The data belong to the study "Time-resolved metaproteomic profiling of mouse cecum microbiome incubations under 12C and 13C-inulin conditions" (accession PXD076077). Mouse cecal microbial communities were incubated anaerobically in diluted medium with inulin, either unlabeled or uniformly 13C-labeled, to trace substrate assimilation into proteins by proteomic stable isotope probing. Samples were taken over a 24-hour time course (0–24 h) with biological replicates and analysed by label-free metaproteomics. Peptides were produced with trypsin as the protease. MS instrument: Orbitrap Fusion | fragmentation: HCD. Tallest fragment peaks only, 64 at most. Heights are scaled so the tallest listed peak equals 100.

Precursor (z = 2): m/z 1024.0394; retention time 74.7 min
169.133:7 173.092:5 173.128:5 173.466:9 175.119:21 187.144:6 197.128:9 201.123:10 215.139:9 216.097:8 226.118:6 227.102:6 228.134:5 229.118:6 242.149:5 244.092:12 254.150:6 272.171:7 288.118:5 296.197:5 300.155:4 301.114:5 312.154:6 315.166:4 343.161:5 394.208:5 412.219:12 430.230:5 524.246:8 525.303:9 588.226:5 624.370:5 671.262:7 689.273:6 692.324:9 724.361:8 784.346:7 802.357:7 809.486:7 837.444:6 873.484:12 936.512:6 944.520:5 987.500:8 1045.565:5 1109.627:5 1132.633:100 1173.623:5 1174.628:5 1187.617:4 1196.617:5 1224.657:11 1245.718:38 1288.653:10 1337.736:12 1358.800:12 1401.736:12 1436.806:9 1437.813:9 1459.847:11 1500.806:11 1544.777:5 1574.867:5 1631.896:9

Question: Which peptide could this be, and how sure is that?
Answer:
1. TADQGDTIIPVVITVYADR	99%

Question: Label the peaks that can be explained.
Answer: 169.133 = internal PV-CO; 173.092 = b2; 173.128 = internal TV-CO; 175.119 = y1; 187.144 = internal TI-CO; 197.128 = internal PV; 201.123 = internal TV; 215.139 = internal TI; 216.097 = internal DQ-CO; 244.092 = internal DQ; 288.118 = b3; 296.197 = internal PVV; 301.114 = internal DQG; 524.246 = y4; 588.226 = b6; 671.262 = b7-H2O; 689.273 = b7; 724.361 = y6; 784.346 = b8-H2O; 802.357 = b8; 837.444 = y7; 936.512 = y8; 1132.633 = y10; 1245.718 = y11; 1358.800 = y12; 1459.847 = y13; 1574.867 = y14; 1631.896 = y15

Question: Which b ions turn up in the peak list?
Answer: b2, b3, b6, b7 and b8.

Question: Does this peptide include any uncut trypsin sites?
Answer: Zero.